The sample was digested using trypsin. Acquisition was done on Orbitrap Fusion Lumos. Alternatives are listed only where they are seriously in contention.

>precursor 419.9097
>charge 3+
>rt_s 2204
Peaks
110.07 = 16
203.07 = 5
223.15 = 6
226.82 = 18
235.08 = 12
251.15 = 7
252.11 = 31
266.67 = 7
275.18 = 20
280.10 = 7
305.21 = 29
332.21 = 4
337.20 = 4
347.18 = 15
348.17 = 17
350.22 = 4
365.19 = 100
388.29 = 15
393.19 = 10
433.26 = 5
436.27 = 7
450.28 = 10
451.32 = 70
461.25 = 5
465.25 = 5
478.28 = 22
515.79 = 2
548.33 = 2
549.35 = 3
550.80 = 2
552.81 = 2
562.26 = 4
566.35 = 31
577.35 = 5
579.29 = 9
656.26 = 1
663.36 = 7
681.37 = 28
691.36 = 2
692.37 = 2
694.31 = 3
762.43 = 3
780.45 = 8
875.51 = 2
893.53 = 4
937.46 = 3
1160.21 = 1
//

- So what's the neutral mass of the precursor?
  1256.707 Da, from (m/z − 1.00728) × 3.

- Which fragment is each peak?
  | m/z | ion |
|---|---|
| 451.32 | y(1) +K[TMTpro] |
| 566.35 | y(2) +D |
| 681.37 | y(3) +D |
| 780.45 | y(4) +V |
| 893.53 | y(5) +L |
| 515.79 | y(6)²⁺ +H |
| 365.19 | b(3) +LNH |
| 478.28 | b(4) +L |
| 577.35 | b(5) +V |
| 692.37 | b(6) +D |
| 548.33 | y(2)-H2O |
| 663.36 | y(3)-H2O |
| 762.43 | y(4)-H2O |
| 875.51 | y(5)-H2O |
| 347.18 | b(3)-H2O |
| 348.17 | b(3)-NH3 |
| 461.25 | b(4)-NH3 |
| 337.20 | a(3) |
| 450.28 | a(4) |
| 549.35 | a(5) |
| 223.15 | HL-CO internal |
| 251.15 | HL internal |
| 252.11 | NH internal |
| 350.22 | HLV internal |
| 465.25 | HLVD internal |
| 110.07 | imm H |
| 305.21 | tag ion |

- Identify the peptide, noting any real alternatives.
  #1 LNHLVDDK[TMTpro] [99%]

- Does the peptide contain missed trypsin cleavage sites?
  There are none.

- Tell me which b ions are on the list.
  b3, b4, b5 and b6.

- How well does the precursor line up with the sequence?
  Calculated m/z 419.9089 implies an error of +1.8 ppm.